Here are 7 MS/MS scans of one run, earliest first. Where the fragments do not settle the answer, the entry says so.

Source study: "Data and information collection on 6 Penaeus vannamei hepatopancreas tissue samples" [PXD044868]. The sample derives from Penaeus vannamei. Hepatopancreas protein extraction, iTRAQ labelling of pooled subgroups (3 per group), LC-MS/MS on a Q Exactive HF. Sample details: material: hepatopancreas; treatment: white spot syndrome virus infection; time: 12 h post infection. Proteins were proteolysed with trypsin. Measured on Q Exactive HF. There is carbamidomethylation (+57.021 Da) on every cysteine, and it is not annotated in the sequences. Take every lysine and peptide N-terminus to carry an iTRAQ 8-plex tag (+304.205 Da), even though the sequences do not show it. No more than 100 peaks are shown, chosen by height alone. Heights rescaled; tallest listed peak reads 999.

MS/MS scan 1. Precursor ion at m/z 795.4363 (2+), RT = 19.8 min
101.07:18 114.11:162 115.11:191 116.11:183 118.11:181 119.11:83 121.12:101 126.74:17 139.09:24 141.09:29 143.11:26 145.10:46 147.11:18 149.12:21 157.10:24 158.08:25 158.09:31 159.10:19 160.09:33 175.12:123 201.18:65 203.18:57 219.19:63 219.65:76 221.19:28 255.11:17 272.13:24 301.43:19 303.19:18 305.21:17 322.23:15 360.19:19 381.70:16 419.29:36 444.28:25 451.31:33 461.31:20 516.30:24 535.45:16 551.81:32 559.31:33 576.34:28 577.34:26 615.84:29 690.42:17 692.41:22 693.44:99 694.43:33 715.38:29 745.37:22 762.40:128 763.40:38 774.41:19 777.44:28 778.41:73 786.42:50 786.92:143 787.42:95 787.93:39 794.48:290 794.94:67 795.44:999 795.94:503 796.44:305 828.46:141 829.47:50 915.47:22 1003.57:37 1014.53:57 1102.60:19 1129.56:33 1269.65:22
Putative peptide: RDADIGVAQANR 0.99
Peaks accounted for:
175.12 → y1
360.19 → y3
715.38 → y7
828.46 → y8
1014.53 → y10
1129.56 → y11
461.31 → b1
576.34 → b2
762.40 → b4
516.30 → b7++
1102.60 → b8
551.81 → b8++
615.84 → b9++
158.09 → y1-NH3
272.13 → y2-NH3
559.31 → b2-NH3
745.37 → b4-NH3
915.47 → b6-NH3
786.42 → prec-H2O++
786.92 → prec-NH3++
157.10 → internal-GV
101.07 → Imm-Q
305.21 → cleaved tag
114.11 → reporter
115.11 → reporter
116.11 → reporter
118.11 → reporter
119.11 → reporter
121.12 → reporter
763.40 → b4 13C
787.42 → prec-NH3++ 13C
787.93 → prec-NH3++ 13C2
829.47 → y8 13C

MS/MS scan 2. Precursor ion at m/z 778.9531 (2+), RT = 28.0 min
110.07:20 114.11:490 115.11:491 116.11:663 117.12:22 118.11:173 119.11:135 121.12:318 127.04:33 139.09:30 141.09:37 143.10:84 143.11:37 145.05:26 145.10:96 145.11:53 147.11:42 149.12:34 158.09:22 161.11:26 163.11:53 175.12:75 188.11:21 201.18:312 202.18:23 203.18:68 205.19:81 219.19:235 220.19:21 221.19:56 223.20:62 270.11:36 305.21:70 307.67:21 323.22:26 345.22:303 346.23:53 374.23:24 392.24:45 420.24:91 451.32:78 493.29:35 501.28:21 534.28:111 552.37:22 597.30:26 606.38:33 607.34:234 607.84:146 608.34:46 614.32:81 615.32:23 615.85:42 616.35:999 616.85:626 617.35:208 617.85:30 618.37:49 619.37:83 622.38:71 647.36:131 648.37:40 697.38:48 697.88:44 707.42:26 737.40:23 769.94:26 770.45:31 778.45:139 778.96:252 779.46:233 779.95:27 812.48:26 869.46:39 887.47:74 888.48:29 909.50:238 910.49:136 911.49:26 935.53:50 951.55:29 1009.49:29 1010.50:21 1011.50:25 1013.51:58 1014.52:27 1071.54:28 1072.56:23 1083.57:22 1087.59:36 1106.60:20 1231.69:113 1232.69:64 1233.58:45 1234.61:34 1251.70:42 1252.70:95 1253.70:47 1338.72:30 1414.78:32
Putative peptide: STITLDGNK 0.90
Peaks accounted for:
451.32 → y1
622.38 → y3
737.40 → y4
951.55 → y6
392.24 → b1
493.29 → b2
606.38 → b3
707.42 → b4
935.53 → b6
1106.60 → b8
769.94 → prec-H2O++
770.45 → prec-NH3++
778.96 → prec++
114.11 → reporter
115.11 → reporter
116.11 → reporter
117.12 → reporter
118.11 → reporter
119.11 → reporter
121.12 → reporter
779.46 → prec++ 13C

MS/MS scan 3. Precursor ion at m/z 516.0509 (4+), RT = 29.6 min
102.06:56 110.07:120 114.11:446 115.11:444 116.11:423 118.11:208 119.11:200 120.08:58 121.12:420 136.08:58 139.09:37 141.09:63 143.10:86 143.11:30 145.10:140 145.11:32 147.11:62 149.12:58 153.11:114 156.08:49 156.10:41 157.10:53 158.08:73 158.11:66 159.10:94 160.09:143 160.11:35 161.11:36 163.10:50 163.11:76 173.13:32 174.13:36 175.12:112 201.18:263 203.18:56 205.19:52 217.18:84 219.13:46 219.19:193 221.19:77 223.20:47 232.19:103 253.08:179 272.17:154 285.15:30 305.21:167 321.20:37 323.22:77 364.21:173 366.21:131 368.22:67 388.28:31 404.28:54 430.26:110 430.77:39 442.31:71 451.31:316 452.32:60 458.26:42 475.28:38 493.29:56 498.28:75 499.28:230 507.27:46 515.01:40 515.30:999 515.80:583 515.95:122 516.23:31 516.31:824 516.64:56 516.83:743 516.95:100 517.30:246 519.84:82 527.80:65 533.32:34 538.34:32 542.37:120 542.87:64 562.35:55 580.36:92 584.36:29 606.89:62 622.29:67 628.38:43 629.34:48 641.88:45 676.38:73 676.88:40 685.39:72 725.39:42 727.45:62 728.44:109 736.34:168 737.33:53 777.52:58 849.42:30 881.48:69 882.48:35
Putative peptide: SDDNLESLKK 0.90
Peaks accounted for:
451.31 → y1
442.31 → y2++
542.37 → y4++
606.89 → y5++
507.27 → b2
622.29 → b3
736.34 → b4
849.42 → b5
102.06 → Imm-E
305.21 → cleaved tag
114.11 → reporter
115.11 → reporter
116.11 → reporter
118.11 → reporter
119.11 → reporter
121.12 → reporter
452.32 → y1 13C
542.87 → y4++ 13C

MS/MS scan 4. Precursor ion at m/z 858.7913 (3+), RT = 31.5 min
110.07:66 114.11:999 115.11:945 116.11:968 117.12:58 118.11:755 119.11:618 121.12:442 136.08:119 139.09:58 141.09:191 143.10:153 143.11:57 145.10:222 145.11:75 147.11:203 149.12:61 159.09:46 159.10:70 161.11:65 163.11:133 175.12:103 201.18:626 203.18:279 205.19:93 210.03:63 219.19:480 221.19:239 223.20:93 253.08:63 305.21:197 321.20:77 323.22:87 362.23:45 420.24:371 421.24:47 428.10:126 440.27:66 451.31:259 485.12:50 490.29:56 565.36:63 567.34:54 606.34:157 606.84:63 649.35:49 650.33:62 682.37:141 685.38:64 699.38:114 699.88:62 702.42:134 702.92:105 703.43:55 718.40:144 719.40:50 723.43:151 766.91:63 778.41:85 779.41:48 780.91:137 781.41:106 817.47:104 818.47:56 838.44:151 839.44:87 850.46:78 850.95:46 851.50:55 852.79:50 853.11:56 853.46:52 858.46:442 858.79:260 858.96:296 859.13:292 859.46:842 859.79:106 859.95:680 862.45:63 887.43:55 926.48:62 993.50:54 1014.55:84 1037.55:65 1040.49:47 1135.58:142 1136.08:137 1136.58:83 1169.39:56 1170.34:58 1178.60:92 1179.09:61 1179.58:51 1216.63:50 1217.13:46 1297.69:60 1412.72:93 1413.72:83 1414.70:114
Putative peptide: DTEKEWYYQGTNK 0.99
Peaks accounted for:
451.31 → y1
565.36 → y2
723.43 → y4
851.50 → y5
1014.55 → y6
420.24 → b1
650.33 → b3
606.34 → b5++
699.38 → b6++
780.91 → b7++
862.45 → b8++
926.48 → b9++
852.79 → prec-H2O+++
858.79 → prec+++
136.08 → Imm-Y
159.09 → Imm-W
114.11 → reporter
115.11 → reporter
116.11 → reporter
117.12 → reporter
118.11 → reporter
119.11 → reporter
121.12 → reporter
421.24 → b1 13C
606.84 → b5++ 13C
699.88 → b6++ 13C
781.41 → b7++ 13C
859.13 → prec+++ 13C
859.46 → prec+++ 13C2

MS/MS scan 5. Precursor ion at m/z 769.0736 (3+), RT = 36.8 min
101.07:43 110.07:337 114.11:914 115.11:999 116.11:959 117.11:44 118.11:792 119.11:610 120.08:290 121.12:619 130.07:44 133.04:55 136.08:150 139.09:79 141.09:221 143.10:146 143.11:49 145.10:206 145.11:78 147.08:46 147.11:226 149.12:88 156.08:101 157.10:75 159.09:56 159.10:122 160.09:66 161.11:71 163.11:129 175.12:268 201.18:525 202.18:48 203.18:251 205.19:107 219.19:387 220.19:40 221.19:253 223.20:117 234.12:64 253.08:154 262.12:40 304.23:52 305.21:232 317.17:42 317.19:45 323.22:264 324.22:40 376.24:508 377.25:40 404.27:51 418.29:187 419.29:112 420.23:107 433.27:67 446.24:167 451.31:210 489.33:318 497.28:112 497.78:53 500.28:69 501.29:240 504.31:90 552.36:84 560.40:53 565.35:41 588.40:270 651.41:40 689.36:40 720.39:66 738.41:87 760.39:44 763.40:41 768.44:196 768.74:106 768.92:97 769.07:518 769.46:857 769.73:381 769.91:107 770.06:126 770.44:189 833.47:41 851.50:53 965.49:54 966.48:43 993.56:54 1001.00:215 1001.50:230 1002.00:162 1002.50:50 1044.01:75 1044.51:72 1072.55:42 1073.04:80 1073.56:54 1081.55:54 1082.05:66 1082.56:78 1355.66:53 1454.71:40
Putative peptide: AGAFSIVCSDKDEAAR 0.99
Peaks accounted for:
175.12 → y1
317.19 → y3
446.24 → y4
993.56 → y6
497.28 → y6++
1355.66 → y9
1454.71 → y10
965.49 → y15++
376.24 → b1
433.27 → b2
504.31 → b3
738.41 → b5
851.50 → b6
720.39 → b5-H2O
833.47 → b6-H2O
763.40 → prec-NH3+++
769.07 → prec+++
133.04 → Imm-C(cam)
114.11 → reporter
115.11 → reporter
116.11 → reporter
117.11 → reporter
118.11 → reporter
119.11 → reporter
121.12 → reporter
377.25 → b1 13C
497.78 → y6++ 13C

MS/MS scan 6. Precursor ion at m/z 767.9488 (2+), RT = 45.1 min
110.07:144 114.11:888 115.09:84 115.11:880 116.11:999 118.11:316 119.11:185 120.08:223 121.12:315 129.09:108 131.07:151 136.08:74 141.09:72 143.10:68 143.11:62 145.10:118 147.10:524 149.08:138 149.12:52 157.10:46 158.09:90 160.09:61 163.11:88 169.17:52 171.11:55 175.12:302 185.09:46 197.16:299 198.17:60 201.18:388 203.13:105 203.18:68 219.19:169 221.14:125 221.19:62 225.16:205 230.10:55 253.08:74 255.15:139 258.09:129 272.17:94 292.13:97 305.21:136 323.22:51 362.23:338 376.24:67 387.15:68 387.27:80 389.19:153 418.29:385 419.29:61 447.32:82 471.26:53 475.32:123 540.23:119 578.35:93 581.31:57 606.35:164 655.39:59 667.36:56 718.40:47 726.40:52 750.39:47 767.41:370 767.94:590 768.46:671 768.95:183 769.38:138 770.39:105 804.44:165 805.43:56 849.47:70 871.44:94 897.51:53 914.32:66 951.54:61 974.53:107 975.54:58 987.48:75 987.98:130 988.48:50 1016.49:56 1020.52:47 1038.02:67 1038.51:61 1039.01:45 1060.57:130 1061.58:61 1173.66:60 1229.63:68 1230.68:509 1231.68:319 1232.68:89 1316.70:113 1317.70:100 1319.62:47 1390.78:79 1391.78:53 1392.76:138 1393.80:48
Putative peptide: GIYELAIAQPR 0.99
Peaks accounted for:
175.12 → y1
272.17 → y2
471.26 → y4
655.39 → y6
897.51 → y8
1060.57 → y9
1173.66 → y10
362.23 → b1
475.32 → b2
951.54 → b6
158.09 → y1-NH3
255.15 → y2-NH3
447.32 → a2
767.94 → prec++
136.08 → Imm-Y
114.11 → reporter
115.11 → reporter
116.11 → reporter
118.11 → reporter
119.11 → reporter
121.12 → reporter
1061.58 → y9 13C

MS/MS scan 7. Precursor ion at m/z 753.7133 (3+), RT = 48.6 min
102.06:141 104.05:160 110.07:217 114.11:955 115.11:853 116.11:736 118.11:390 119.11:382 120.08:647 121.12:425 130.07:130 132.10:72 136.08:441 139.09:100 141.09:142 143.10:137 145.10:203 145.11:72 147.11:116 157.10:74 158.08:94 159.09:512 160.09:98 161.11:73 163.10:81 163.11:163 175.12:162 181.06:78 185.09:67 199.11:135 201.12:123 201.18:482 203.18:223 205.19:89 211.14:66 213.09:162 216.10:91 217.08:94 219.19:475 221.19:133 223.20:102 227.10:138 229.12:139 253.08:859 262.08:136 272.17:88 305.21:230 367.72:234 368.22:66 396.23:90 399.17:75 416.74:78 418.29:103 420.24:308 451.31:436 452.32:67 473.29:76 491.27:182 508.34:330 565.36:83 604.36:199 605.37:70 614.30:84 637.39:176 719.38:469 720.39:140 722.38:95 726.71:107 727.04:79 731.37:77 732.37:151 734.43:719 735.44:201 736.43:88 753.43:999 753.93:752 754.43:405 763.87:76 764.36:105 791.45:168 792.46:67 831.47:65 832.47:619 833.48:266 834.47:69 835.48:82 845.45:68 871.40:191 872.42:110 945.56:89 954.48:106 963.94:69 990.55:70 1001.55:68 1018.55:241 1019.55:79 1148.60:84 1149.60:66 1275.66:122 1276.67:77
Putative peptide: DALDLWMDNM[+15.9949]PEGK 0.55; DALDLWM[+15.9949]DNMPEGK 0.45
The fragments leave the site open.
Peaks accounted for (best match):
451.31 → y1
508.34 → y2
637.39 → y3
734.43 → y4
367.72 → y4++
420.24 → b1
491.27 → b2
604.36 → b3
719.38 → b4
832.47 → b5
1018.55 → b6
990.55 → a6
102.06 → Imm-E
104.05 → Imm-M
159.09 → Imm-W
114.11 → reporter
115.11 → reporter
116.11 → reporter
118.11 → reporter
119.11 → reporter
121.12 → reporter
368.22 → y4++ 13C
452.32 → y1 13C
605.37 → b3 13C
720.39 → b4 13C
735.44 → y4 13C
833.48 → b5 13C
834.47 → b5 13C2
1019.55 → b6 13C